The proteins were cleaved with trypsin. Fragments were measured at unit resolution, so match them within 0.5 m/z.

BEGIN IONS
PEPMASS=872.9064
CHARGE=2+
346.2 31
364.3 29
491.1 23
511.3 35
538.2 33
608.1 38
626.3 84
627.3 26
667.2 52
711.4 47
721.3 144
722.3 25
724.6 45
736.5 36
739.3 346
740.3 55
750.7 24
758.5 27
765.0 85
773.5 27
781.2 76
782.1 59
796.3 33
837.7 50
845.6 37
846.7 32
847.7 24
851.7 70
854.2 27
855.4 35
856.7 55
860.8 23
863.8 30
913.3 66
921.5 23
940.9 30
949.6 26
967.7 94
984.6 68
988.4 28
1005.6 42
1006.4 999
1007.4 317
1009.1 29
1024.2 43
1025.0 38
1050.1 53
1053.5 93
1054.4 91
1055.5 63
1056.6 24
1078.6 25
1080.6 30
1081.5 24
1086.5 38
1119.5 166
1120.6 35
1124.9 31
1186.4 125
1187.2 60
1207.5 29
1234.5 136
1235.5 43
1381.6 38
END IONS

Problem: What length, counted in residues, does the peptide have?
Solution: 14 amino acid residues.

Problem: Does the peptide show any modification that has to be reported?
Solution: No, none.

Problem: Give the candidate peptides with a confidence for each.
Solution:
#1 DTFFDIPLEESFER (firm, 99%)

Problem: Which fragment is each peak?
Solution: 538.2 [y4], 667.2 [y5], 796.3 [y6], 1006.4 [y8], 1119.5 [y9], 1234.5 [y10], 1381.6 [y11], 765.0 [y12++], 511.3 [b4], 626.3 [b5], 739.3 [b6], 1078.6 [b9], 1207.5 [b10], 988.4 [y8-H2O], 346.2 [b3-H2O], 721.3 [b6-H2O], 711.4 [a6], 627.3 [b5 iso1], 722.3 [b6-H2O iso1], 740.3 [b6 iso1], 1007.4 [y8 iso1], 1120.6 [y9 iso1], 1235.5 [y10 iso1]

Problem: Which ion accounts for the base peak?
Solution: Ion: y8. m/z: 1006.4. Corresponds to the last 8 residues (PLEESFER), charge 1+.